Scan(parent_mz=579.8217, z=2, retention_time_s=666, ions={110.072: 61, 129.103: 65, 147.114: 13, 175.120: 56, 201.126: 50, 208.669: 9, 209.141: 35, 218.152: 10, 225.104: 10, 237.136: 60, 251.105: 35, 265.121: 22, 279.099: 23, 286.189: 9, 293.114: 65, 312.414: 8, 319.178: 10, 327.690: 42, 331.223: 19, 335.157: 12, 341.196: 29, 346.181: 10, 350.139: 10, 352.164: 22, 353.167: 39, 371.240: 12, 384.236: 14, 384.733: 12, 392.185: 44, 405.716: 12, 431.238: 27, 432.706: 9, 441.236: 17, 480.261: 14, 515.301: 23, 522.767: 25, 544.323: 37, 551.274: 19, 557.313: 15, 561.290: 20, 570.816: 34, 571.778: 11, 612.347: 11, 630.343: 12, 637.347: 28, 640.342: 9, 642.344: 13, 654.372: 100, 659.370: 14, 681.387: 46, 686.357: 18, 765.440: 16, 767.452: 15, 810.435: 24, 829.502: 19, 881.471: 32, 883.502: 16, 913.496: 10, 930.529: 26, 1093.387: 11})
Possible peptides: {"EYVIPPERR": 0.99}
Modified residues: none; Formula: C52H83N15O15; Precursor mass error: +8.2 ppm; Share of listed intensity explained: 34%; Protein match: RNA polymerase sigma factor SigI (sigI, A0A8S0XUT5); Position in protein: 227-235; Species: Acididesulfobacillus acetoxydans
Marked peaks: 175.120 is y1 | 265.121 is a2 | 293.114 is b2 | 319.178 is y5-NH3++ | 327.690 is y5++ | 331.223 is y2 | 384.236 is y6++ | 392.185 is b3 | 480.261 is internal-PPER | 515.301 is y8++ | 557.313 is y4 | 570.816 is p-H2O++ | 637.347 is y5-NH3 | 654.372 is y5 | 767.452 is y6

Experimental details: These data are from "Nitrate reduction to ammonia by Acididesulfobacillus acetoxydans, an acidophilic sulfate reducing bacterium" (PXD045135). The biological source of the sample is Acididesulfobacillus acetoxydans. Recorded for this sample: strain: DSM 29876; material: cells; medium: anoxic basal medium with glycerol and yeast extract; time: mid-exponential phase; treatment: nitrate as electron acceptor (20 mM nitrate). Digested with trypsin. MS/MS on Orbitrap Exploris 480, fragmentation by HCD.